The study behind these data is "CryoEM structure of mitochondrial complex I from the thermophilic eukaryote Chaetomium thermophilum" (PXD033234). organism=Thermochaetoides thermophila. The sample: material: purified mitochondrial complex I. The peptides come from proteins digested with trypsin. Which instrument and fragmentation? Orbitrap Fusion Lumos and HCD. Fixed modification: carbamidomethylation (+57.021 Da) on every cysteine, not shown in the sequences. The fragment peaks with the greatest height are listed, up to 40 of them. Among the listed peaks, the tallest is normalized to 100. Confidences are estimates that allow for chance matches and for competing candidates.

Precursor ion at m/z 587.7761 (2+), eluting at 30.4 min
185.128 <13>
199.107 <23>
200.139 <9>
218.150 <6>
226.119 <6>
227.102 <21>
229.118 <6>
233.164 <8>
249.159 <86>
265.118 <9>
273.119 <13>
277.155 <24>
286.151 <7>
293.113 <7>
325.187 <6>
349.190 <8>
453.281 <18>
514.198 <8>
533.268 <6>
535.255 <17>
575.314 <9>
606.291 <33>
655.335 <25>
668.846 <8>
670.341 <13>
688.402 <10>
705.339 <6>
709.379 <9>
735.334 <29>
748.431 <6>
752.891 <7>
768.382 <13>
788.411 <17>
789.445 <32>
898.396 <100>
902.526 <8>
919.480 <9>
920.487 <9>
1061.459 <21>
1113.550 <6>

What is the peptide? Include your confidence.
LYYEAGEMAK
Certainty: 0.99
Also possible: none

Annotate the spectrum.
200.14  y(2)-H2O
218.15  y(2)
249.16  a(2)
265.12  int. YE-CO
277.16  b(2)
293.11  int. YE
349.19  y(3)
535.26  y(5)
606.29  y(6)
735.33  y(7)
898.40  y(8)
1061.46  y(9)
Probable second peptide in the scan: SANITIANSVGK (2+, m/z 587.83): b(3) 273.12, y(6) 575.31, y(7) 688.40, y(8) 789.45, y(9) 902.53